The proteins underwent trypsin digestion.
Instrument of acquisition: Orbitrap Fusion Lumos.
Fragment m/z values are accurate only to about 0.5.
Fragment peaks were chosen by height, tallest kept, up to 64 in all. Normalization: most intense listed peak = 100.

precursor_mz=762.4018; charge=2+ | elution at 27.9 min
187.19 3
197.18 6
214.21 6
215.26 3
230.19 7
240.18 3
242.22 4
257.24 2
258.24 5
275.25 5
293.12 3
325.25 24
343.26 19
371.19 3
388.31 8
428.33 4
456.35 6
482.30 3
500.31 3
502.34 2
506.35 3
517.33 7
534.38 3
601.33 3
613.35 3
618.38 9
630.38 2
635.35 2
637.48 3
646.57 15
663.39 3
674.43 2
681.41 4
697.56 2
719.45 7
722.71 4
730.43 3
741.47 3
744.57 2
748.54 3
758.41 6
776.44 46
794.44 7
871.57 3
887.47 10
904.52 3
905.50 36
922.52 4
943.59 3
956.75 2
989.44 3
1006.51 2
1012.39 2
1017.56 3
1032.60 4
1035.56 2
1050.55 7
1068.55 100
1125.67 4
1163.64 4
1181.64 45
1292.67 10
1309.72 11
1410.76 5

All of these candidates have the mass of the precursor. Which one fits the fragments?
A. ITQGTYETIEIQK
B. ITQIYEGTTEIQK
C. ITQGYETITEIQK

B
Matched b and y ion counts: 9 for A, 16 for B and 9 for C.

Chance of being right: 99%
What each peak is:
1068.55  y9
776.44  y7
1181.64  y10
905.50  y8
325.25  b3-H2O
343.26  b3
646.57  y11-H2O²⁺
1309.72  y11
887.47  y8-H2O
1292.67  y11-NH3
618.38  y5
388.31  y3
517.33  y4
719.45  y6
1050.55  y9-H2O
456.35  b4
758.41  y7-H2O
197.18  b2-H2O
1410.76  y12
275.25  y2
258.24  y2-NH3
1163.64  y10-H2O
428.33  a4
187.19  a2
748.54  b6
371.19  y3-NH3
500.31  y4-NH3
989.44  b9-H2O
730.43  b6-H2O
257.24  y2-H2O